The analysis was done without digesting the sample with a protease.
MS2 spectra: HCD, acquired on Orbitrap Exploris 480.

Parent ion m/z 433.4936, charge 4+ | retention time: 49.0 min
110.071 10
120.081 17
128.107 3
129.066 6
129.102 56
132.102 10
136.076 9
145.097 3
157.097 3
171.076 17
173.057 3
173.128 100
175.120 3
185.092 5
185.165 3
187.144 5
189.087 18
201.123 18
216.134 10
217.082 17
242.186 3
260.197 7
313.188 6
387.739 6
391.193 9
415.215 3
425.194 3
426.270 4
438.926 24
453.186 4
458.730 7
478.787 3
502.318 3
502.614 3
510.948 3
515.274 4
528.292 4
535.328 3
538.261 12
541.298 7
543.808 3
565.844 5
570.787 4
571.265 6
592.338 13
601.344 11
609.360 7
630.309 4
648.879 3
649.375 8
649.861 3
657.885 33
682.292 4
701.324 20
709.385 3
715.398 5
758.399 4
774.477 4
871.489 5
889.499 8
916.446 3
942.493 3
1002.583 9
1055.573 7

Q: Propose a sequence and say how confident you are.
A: SLTDPSKLDSGKELKI, probability 0.99

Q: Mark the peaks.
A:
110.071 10 unassigned
120.081 17 unassigned
128.107 3 unassigned
129.066 6 unassigned
129.102 56 unassigned
132.102 10 y1
136.076 9 unassigned
145.097 3 unassigned
157.097 3 internal PS-CO
171.076 17 unassigned
173.057 3 unassigned
173.128 100 a2
175.120 3 unassigned
185.092 5 internal PS
185.165 3 unassigned
187.144 5 y3++
189.087 18 internal TD-CO
201.123 18 b2
216.134 10 internal SK
217.082 17 internal TD
242.186 3 y2-H2O
260.197 7 y2
313.188 6 internal PSK
387.739 6 y7++
391.193 9 unassigned
415.215 3 unassigned
425.194 3 unassigned
426.270 4 internal PSKL
438.926 24 y12+++
453.186 4 unassigned
458.730 7 unassigned
478.787 3 unassigned
502.318 3 unassigned
502.614 3 unassigned
510.948 3 y14+++
515.274 4 unassigned
528.292 4 unassigned
535.328 3 unassigned
538.261 12 unassigned
541.298 7 internal PSKLD
543.808 3 unassigned
565.844 5 y10++
570.787 4 unassigned
571.265 6 unassigned
592.338 13 unassigned
601.344 11 unassigned
609.360 7 y11++
630.309 4 unassigned
648.879 3 y12-H2O++
649.375 8 y12-NH3++
649.861 3 unassigned
657.885 33 y12++
682.292 4 unassigned
701.324 20 unassigned
709.385 3 unassigned
715.398 5 y13++
758.399 4 unassigned
774.477 4 y7
871.489 5 y8-H2O
889.499 8 y8
916.446 3 unassigned
942.493 3 unassigned
1002.583 9 y9
1055.573 7 unassigned
Apparently also in the isolation window: EGFHTQISKYFSER (4+, m/z 432.96): y1 (175.120) | y3 (391.193) | y4 (538.261) | y5 (701.324) | y7 (916.446)